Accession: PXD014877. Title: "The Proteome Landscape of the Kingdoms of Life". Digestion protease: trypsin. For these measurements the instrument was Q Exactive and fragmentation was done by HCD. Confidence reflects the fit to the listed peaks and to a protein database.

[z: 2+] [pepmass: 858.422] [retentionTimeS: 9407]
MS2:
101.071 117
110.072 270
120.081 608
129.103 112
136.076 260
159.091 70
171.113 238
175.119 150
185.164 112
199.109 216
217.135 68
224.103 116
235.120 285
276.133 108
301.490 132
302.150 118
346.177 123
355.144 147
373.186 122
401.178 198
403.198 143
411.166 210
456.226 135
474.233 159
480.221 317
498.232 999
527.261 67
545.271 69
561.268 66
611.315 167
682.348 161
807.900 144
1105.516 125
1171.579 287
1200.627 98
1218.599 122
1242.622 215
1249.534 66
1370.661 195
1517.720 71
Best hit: TPFGAAGGDFLALPHGST
Estimated confidence: high, 99%
Other contenders: -
PTMs: none
Calculated mass: 1714.8315 Da
Share of listed intensity explained: 78%
Bonds covered: 10 of 17
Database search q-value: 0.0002
Species: Gallus gallus
Neutral mass: 1714.829 Da
Peptide ends: one end was not made by the enzyme
Fragment ions: Imm-H (110.072) | Imm-F (120.081) | a2 (171.113) | b2 (199.109) | internal-PH (235.120) | internal-FGA (276.133) | internal-PFG (302.150) | b3 (346.177) | internal-PFGA (373.186) | y4 (401.178) | b4 (403.198) | b5-H2O (456.226) | b5 (474.233) | y5-H2O (480.221) | y5 (498.232) | b6-H2O (527.261) | b6 (545.271) | y6 (611.315) | y7 (682.348) | y17 2+ (807.900) | b12 (1105.516) | y12 (1171.579) | b13-H2O (1200.627) | b13 (1218.599) | y13 (1242.622) | y15 (1370.661) | y16 (1517.720)